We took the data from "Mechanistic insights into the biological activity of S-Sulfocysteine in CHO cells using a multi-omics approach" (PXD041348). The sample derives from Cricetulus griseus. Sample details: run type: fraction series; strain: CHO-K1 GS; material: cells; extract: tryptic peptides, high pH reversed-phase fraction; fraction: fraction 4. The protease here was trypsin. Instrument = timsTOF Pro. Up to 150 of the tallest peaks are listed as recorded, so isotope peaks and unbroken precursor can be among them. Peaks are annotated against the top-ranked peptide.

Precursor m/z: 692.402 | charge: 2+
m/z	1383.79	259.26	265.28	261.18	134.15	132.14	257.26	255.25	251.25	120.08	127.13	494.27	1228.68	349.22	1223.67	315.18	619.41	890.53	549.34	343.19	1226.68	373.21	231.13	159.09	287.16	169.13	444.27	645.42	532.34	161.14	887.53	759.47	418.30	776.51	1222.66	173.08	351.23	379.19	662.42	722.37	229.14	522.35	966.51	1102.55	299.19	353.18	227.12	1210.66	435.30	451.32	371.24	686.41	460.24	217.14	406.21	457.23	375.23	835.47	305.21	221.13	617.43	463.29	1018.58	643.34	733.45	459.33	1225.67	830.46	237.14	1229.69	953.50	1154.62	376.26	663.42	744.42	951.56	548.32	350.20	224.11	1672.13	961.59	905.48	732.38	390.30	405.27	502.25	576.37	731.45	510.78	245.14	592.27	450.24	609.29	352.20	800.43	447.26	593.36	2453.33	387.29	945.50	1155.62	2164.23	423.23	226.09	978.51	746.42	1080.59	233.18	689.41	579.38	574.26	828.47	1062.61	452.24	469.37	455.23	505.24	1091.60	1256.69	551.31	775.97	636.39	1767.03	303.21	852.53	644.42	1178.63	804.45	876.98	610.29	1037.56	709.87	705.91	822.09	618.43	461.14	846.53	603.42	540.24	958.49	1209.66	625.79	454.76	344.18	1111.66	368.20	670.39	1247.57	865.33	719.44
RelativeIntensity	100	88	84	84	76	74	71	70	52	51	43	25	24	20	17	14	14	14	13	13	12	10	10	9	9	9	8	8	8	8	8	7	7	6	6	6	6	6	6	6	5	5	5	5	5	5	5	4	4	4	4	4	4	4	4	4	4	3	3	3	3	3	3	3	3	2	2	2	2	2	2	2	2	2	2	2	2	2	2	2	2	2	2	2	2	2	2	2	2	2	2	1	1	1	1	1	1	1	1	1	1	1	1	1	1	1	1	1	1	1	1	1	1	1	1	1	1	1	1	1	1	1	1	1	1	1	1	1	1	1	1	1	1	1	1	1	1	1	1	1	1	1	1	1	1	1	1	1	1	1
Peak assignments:
1383.79 parent
134.15 reporter ion
132.14 reporter ion
120.08 immonium F
127.13 reporter ion
494.27 y4
890.53 b5
549.34 b2
418.30 b1
662.42 b3
722.37 y6
966.51 y8
353.18 y6-NH3 2+
406.21 y3-NH3
835.47 y7
663.42 b3 isotope
961.59 b6
390.30 a1
592.27 y5-NH3
609.29 y5
423.23 y3
1062.61 b7
644.42 b3-H2O
610.29 y5 isotope
1209.66 b8
Candidate: [+304.2071]-LMLLDATFR 90%
Monoisotopic mass: 1382.7916 Da
Intensity explained: 34%
Bonds covered: 8 of 8
Neutral mass: 1382.789 Da
Stretches of unproven order: none